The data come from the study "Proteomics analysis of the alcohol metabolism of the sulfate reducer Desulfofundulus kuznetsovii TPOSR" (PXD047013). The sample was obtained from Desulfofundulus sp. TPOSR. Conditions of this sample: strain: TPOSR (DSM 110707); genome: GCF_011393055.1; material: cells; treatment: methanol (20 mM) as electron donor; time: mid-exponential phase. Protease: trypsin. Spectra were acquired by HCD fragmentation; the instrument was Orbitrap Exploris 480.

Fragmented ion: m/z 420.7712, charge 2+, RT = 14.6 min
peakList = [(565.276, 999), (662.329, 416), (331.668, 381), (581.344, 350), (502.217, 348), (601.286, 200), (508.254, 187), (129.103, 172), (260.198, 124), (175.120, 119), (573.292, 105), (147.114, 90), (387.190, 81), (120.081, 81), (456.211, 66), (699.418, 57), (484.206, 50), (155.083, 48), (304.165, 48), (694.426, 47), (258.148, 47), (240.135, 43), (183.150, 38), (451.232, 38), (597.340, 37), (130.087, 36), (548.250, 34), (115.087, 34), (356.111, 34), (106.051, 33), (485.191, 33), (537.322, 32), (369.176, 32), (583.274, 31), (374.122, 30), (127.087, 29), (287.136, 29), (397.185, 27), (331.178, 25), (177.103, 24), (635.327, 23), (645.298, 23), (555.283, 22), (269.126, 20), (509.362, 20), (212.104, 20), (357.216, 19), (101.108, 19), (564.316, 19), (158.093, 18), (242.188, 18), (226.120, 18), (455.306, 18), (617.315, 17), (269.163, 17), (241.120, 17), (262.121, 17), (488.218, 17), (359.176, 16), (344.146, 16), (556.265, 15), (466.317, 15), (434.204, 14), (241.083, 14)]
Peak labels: nothing assigned
Top hit: no confident match